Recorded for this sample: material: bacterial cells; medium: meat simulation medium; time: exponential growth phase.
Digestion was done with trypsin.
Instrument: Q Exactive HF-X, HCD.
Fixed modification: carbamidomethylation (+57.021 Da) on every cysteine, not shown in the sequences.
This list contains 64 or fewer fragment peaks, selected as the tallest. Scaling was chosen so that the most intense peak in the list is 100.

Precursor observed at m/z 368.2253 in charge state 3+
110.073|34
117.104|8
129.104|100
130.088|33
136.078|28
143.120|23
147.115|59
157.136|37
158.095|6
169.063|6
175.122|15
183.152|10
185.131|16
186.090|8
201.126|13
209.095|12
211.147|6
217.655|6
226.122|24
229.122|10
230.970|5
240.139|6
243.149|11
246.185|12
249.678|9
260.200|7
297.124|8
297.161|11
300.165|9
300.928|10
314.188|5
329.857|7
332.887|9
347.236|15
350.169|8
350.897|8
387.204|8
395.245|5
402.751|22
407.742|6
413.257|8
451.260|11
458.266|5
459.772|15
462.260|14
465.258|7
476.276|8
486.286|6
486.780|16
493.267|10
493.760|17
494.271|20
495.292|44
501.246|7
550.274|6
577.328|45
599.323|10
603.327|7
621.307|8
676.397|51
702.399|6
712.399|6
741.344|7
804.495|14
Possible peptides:
1. LANKVTESIK, probability 99%
Mods: none
Monoisotopic mass: 1101.6394 Da
Precursor mass error: +13.3 ppm
Intensity explained: 56%
Bonds covered: 9 of 9
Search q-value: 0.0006
Measured neutral mass: 1101.654 Da
Peak identities: 147.115: y1 | 260.200: y2 | 347.236: y3 | 476.276: y4 | 577.328: y5 | 676.397: y6 | 804.495: y7 | 402.751: y7(2+) | 459.772: y8(2+) | 495.292: y9(2+) | 185.131: b2 | 129.104: y1-H2O | 130.088: y1-NH3 | 458.266: y4-H2O | 451.260: y8-NH3(2+) | 486.286: y9-H2O(2+) | 486.780: y9-NH3(2+) | 157.136: a2 | 158.095: int(AN-CO) | 186.090: int(AN) | 201.126: int(VT) | 243.149: int(NK) | 314.188: int(ANK) | 413.257: int(ANKV)